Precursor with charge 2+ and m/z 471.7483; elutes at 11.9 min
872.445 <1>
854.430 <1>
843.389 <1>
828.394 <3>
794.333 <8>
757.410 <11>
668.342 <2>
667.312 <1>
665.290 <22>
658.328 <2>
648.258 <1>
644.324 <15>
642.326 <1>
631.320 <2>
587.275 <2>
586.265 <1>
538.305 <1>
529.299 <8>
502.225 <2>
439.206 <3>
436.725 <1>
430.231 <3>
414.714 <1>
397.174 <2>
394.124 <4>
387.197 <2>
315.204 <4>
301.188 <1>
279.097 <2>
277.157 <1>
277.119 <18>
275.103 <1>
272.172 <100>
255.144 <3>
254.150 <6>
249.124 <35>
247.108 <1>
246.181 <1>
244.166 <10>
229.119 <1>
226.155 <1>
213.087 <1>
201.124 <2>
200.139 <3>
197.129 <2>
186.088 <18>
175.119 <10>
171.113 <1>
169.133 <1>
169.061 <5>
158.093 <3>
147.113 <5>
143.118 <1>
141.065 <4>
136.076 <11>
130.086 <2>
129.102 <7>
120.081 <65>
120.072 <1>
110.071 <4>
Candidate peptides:
- ANIDVDAPK (99%)
Modified residues: none; Formula: C40H67N11O15; Theoretical neutral mass: 941.4818 Da; Error: +0.3 ppm; Backbone bonds with an ion: 7 of 8; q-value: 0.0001
Peaks accounted for:
872.445 <1> (unknown)
854.430 <1> (y8-NH3)
843.389 <1> (unknown)
828.394 <3> (unknown)
794.333 <8> (unknown)
757.410 <11> (y7)
668.342 <2> (unknown)
667.312 <1> (unknown)
665.290 <22> (unknown)
658.328 <2> (unknown)
648.258 <1> (unknown)
644.324 <15> (y6)
642.326 <1> (unknown)
631.320 <2> (unknown)
587.275 <2> (unknown)
586.265 <1> (unknown)
538.305 <1> (unknown)
529.299 <8> (y5)
502.225 <2> (unknown)
439.206 <3> (unknown)
436.725 <1> (unknown)
430.231 <3> (y4)
414.714 <1> (unknown)
397.174 <2> (b4-NH3)
394.124 <4> (unknown)
387.197 <2> (unknown)
315.204 <4> (y3)
301.188 <1> (unknown)
279.097 <2> (unknown)
277.157 <1> (unknown)
277.119 <18> (unknown)
275.103 <1> (unknown)
272.172 <100> (unknown)
255.144 <3> (unknown)
254.150 <6> (unknown)
249.124 <35> (unknown)
247.108 <1> (unknown)
246.181 <1> (unknown)
244.166 <10> (y2)
229.119 <1> (unknown)
226.155 <1> (y2-H2O)
213.087 <1> (unknown)
201.124 <2> (unknown)
200.139 <3> (unknown)
197.129 <2> (unknown)
186.088 <18> (b2)
175.119 <10> (unknown)
171.113 <1> (unknown)
169.133 <1> (unknown)
169.061 <5> (b2-NH3)
158.093 <3> (a2)
147.113 <5> (y1)
143.118 <1> (unknown)
141.065 <4> (unknown)
136.076 <11> (unknown)
130.086 <2> (y1-NH3)
129.102 <7> (y1-H2O)
120.081 <65> (unknown)
120.072 <1> (unknown)
110.071 <4> (unknown)
Probably co-isolated: FEYDDPR/2 at m/z 471.21, with 175.119 is y1, 272.172 is y2, 277.119 is b2, 387.197 is y3, 502.225 is y4, 665.290 is y5, 794.333 is y6

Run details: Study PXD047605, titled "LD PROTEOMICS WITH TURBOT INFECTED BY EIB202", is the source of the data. Sample species: Scophthalmus maximus. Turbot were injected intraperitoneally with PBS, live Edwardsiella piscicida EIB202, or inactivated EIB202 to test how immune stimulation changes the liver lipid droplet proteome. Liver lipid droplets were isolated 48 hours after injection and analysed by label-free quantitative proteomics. Experimental condition: material: liver lipid droplets; time: 48 hours post-injection; treatment: PBS injection (control). Protein digestion was performed with trypsin. Instrument: Q Exactive HF; fragmentation: HCD.